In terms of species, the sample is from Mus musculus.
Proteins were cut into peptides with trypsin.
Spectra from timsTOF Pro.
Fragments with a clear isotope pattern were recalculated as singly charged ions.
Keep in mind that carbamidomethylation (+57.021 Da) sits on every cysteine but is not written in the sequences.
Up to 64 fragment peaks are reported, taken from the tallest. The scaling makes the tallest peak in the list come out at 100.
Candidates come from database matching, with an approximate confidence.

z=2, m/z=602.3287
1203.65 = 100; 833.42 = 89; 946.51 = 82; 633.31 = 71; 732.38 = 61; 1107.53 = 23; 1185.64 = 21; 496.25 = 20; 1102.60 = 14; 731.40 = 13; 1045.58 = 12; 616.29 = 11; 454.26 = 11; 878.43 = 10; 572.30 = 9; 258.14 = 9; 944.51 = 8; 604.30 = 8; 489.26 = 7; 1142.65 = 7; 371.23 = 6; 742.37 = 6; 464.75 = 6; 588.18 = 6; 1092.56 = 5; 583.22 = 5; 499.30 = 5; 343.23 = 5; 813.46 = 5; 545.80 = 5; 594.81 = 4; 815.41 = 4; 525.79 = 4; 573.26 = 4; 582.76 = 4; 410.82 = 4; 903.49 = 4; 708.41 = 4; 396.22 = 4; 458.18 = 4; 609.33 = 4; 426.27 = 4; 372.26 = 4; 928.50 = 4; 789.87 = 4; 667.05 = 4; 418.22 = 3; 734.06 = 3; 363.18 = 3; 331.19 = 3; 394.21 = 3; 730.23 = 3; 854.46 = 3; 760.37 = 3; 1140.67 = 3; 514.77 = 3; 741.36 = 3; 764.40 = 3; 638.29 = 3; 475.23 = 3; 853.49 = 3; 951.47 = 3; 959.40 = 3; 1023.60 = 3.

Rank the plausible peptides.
{"TGVLTVHSYAR": 0.99}

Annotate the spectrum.
b3 at 258.14; a4 at 343.23; b4 at 371.23; b5-H2O at 454.26; y8-H2O^2 at 464.75; y4 at 496.25; y5-NH3 at 616.29; y5 at 633.31; y6 at 732.38; y7-H2O at 815.41; y7 at 833.42; y8-H2O at 928.50; y8 at 946.51; y9 at 1045.58; y10 at 1102.60; precursor at 1203.65

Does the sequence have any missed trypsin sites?
There are none.

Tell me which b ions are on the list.
b3 and b4.

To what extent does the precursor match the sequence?
The deviation from the calculated m/z of 602.3277 is +1.7 ppm.

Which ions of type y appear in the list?
y4, y5, y6, y7, y8, y9 and y10.